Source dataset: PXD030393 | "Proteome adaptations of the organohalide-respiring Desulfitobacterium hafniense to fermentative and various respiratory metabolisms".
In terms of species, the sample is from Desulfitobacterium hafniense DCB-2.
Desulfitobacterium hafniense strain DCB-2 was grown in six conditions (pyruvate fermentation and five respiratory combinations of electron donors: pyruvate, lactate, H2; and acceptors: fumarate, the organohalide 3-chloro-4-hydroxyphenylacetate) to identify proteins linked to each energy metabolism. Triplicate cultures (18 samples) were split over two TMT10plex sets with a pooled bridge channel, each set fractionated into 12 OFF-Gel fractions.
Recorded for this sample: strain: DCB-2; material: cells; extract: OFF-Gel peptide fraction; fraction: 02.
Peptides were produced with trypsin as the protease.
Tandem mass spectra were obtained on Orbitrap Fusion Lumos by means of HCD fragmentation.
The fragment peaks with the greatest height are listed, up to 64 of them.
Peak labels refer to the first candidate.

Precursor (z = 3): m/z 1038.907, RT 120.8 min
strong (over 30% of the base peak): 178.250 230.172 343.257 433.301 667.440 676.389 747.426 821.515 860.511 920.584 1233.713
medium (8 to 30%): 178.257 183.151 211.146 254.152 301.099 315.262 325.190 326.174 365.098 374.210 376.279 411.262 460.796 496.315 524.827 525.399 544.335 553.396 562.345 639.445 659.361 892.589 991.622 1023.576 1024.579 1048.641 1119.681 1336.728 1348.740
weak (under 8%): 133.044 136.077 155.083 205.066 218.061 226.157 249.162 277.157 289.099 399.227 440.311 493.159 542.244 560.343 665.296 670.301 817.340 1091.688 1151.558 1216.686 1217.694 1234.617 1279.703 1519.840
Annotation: Imm-C(cam) (133.044), Imm-Y (136.077), int(PG) (155.083), int(PL-CO) (183.151), int(GM[Oxidation]) (205.066), int(PL) (211.146), int(C[Carbamidomethyl]G) (218.061), tag ion (230.172), int(LY-CO) (249.162), int(PGV) (254.152), int(LY) (277.157), int(GAC[Carbamidomethyl]) (289.099), a1+ (315.262), int(PLN) (325.190), int(LDP) (326.174), b1+ (343.257), int(C[Carbamidomethyl]GM[Oxidation]) (365.098), int(PLY) (374.210), y1+ (376.279), int(LGLD) (399.227), y2+ (433.301), b2+ (440.311), a3+ (525.399), y3-H2O+ (544.335), b3+ (553.396), y3+ (562.345), a4+ (639.445), y4-NH3+ (659.361), b4+ (667.440), y4+ (676.389), y5+ (747.426), b6+ (821.515), y6+ (860.511), a7+ (892.589), b7+ (920.584), b8+ (991.622), y7+ (1023.576), y7+ isotope (1024.579), b9+ (1048.641), a10+ (1091.688), b10+ (1119.681), y9-NH3+ (1216.686), y9-NH3+ isotope (1217.694), y9+ (1233.713), b11+ (1279.703), b12+ (1336.728), y10+ (1348.740)
Leading candidate: [TMT6plex]-LPLNPGVAGAC[Carbamidomethyl]GM[Oxidation]LGLDPLYLANEGK[TMT6plex] - 0.99
Molecular formula: C133[13C]8H230N32[15N]2O40S2 | Monoisotopic mass: 3113.6659 Da | Intensity explained: 85% | Cleavages seen: 20 of 25 | Protein match: Hydrogenase expression/formation protein HypE (Dhaf_3633, B8FQW3) | Position in protein: 241-266 | Observed mass: 3113.699 Da